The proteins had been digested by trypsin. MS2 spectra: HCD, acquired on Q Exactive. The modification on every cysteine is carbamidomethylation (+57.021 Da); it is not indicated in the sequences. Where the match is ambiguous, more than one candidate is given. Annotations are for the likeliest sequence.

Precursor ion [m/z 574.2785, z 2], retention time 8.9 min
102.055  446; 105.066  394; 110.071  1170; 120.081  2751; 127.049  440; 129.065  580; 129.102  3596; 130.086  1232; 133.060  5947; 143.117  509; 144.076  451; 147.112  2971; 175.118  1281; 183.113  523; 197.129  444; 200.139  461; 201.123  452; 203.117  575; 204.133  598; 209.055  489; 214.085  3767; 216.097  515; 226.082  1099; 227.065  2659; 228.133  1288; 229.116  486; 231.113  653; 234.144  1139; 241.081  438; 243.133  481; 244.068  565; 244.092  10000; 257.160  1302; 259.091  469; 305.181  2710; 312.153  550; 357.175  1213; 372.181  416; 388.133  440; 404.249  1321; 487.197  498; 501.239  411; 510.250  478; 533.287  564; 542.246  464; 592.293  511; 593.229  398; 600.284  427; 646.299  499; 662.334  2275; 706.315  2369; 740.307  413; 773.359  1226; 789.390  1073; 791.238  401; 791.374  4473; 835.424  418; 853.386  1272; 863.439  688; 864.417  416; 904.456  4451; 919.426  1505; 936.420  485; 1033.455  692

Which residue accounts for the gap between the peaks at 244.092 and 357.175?
A gap of 113.083 fits leucine or isoleucine (L/I), residue mass 113.084.

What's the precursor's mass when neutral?
Using (m/z − 1.00728) × 2, the mass is 1146.542 Da.

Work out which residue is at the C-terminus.
K, that is, lysine.

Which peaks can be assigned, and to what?
244.092 → b2+
791.374 → y7+
904.456 → y8+
129.102 → y1-H2O+
147.112 → y1+
305.181 → y3+
227.065 → b2-NH3+
662.334 → y6+
404.249 → y4+
130.086 → y1-NH3+
773.359 → y7-H2O+
357.175 → b3+
234.144 → y2+
226.082 → b2-H2O+
533.287 → y5+
216.097 → a2+
229.116 → EV internal
243.133 → IE internal
259.091 → EE internal
201.123 → EV-CO internal
102.055 → imm(E)
388.133 → EEE internal
241.081 → EE-H2O internal

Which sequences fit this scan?
DQIEEEVASK
Certainty: near certain

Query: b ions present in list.
b2 and b3.

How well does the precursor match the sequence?
The computed m/z is 574.2775; the error is therefore +1.7 ppm.

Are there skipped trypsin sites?
None present.

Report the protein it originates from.
Myosin-2 heavy chain (mhcA, P08799, Dictyostelium discoideum), residues 1325 to 1334.